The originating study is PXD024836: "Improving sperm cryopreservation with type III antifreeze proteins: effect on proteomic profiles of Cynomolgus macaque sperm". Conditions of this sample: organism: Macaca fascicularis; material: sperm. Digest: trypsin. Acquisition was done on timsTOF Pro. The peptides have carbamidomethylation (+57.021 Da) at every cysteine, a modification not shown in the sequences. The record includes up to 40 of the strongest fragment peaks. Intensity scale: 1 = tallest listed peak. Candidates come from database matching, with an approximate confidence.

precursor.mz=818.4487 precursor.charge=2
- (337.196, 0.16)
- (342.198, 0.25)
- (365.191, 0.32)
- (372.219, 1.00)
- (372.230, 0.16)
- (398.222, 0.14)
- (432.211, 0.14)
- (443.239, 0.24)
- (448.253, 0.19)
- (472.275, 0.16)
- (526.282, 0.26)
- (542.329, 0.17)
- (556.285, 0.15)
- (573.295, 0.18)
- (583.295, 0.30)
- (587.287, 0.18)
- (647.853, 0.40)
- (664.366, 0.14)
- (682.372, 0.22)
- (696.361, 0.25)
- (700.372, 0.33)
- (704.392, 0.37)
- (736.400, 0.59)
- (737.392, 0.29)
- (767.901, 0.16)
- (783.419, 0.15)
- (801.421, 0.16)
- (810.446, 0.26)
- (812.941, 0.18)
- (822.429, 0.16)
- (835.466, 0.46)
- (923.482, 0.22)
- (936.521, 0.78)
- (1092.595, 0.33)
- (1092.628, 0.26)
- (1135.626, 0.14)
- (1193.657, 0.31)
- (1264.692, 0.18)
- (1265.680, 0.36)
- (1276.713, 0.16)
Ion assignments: 342.198 (b3) | 365.191 (internal HGGI) | 372.219 (y3) | 443.239 (b4) | 526.282 (b5-H2O) | 542.329 (y5) | 583.295 (b6-H2O) | 647.853 (y13(2+)) | 682.372 (b7-H2O) | 700.372 (b7) | 704.392 (y14(2+)) | 736.400 (y7) | 783.419 (b8-H2O) | 801.421 (b8) | 835.466 (y8) | 936.521 (y9) | 1092.628 (y11) | 1193.657 (y12) | 1264.692 (b13) | 1276.713 (y13-H2O)
Call: IDLTTGVTVHGGIPQK (very high, 99%)
Modified residues: none | Chemical formula: C72H122N20O23 | Calculated monoisotopic mass: 1634.8992 Da | Precursor error: -10.0 ppm | Cleavages seen: 9 of 15 | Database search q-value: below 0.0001 | Neutral mass: 1634.883 Da | Specificity: one end was not made by the enzyme